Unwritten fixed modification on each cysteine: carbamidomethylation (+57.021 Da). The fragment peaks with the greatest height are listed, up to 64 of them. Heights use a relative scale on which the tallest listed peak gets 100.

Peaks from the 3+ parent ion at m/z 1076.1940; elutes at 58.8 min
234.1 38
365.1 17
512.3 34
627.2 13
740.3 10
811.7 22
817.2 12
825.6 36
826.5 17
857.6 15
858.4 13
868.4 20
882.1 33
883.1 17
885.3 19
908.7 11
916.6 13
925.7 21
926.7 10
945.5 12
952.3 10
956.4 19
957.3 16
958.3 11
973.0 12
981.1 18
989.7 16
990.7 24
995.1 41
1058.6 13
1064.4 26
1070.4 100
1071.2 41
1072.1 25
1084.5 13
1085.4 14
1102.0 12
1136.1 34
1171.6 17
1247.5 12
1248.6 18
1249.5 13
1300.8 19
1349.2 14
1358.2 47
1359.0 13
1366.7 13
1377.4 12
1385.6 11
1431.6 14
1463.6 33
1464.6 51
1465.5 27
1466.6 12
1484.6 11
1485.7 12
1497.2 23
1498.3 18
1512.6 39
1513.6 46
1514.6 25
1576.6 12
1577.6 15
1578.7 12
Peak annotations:
  234.1 y2
  365.1 y3
  512.3 y4
  627.2 y5
  740.3 y6
  956.4 y8
  1084.5 y9
  1247.5 y10
  1463.6 y12
  1576.6 y13
  857.6 y14^2
  1171.6 y20^2
  995.1 y25^3
  885.3 b7
  1513.6 b13
  825.6 b14^2
  882.1 b15^2
  990.7 b17^2
  1136.1 b19^2
  1300.8 b22^2
  1358.2 b23^2
  1431.6 b24^2
  1497.2 b25^2
  868.4 b7-NH3
  1366.7 b12-H2O
  1349.2 b23-H2O^2
  1064.4 y18-H2O^2 or b9-NH3
  1070.4 precursor-H2O^3
  1514.6 b13+i
Sequence: EDEELLRPVTTTQ(+0.98)HLSEYKSELDFMSK
Assignment confidence: 60%
Neutral mass: 3225.560 Da

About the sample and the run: Sample from Homo sapiens. The sample: material: skeletal muscle biopsy; clinical group: healthy (no neuromuscular disorder); extract: whole tissue protein lysate, tryptic digest. The digest was prepared with trypsin. MS instrument: Orbitrap Fusion Lumos | fragmentation: HCD. The fragment scans are low resolution (about ±0.5 m/z).